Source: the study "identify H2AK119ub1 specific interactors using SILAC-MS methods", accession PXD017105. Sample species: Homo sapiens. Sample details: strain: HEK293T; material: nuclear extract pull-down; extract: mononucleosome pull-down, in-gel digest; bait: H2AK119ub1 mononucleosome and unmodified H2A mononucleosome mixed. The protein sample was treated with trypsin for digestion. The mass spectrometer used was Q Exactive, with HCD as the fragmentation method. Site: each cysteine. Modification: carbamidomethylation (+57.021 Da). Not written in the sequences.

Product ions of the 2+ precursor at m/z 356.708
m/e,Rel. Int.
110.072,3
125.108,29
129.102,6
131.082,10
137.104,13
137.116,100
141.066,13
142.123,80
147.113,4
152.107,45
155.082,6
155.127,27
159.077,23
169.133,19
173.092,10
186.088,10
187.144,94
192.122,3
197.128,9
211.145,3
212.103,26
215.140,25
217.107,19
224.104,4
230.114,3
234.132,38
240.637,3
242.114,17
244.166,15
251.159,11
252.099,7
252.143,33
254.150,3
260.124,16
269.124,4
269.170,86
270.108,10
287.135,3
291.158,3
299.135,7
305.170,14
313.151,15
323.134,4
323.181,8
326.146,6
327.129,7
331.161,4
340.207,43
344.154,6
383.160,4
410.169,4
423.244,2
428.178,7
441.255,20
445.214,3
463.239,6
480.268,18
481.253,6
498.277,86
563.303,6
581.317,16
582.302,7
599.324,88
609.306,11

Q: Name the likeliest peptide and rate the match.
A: LTGTANK(+8.01)
Certainty: 99%
Close rivals: nothing close

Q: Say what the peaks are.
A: 131.08 int TG-CO; 137.12 y(1)-H2O; 141.07 int TG-H2O; 155.08 int TA-H2O; 155.13 y(1); 159.08 int TG; 173.09 int TA; 186.09 int AN; 187.14 a(2); 197.13 b(2)-H2O; 212.10 int GTA-H2O; 215.14 b(2); 230.11 int GTA; 240.64 y(5)-H2O 2+; 242.11 int TGT-H2O; 244.17 a(3); 251.16 y(2)-H2O; 252.14 y(2)-NH3; 254.15 b(3)-H2O; 260.12 int TGT; 269.12 int TAN-H2O; 269.17 y(2); 287.14 int TAN; 291.16 y(6)-H2O 2+; 323.18 y(3)-NH3; 331.16 int TGTA; 340.21 y(3); 344.15 int GTAN; 423.24 y(4)-H2O; 441.26 y(4); 480.27 y(5)-H2O; 481.25 y(5)-NH3; 498.28 y(5); 581.32 y(6)-H2O; 582.30 y(6)-NH3; 599.32 y(6)

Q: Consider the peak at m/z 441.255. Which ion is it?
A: Peak at m/z 441.255, assigned y(4): the last 4 residues (TANK), charge 1+.

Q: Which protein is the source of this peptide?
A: Poly [ADP-ribose] polymerase 1 (PARP1, P09874), residues 419 to 425.